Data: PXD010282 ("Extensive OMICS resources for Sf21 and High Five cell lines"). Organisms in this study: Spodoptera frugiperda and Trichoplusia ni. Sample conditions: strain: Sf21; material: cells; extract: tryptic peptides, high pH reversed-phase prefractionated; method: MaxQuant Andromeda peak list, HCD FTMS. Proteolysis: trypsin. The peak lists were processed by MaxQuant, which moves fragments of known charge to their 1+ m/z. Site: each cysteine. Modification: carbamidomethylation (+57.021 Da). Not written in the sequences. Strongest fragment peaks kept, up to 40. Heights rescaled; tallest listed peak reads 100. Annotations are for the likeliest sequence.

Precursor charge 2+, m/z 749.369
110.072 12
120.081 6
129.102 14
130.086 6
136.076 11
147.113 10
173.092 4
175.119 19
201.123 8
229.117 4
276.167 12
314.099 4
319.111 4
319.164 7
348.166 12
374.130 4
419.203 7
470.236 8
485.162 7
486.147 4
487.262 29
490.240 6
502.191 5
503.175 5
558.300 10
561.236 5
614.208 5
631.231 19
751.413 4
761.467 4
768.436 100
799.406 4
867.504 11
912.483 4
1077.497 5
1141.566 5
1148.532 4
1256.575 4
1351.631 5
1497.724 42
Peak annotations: y1-H2O (129.10), y1 (147.11), y3 (319.16), y1-NH3 (130.09), b12 (1351.63), b7 (761.47)
Call: (pyro)-QGRPILICEEGDK (fairly confident, 90%)
Mods: cyclisation to pyroglutamate on the N-terminus
Matched intensity: 10%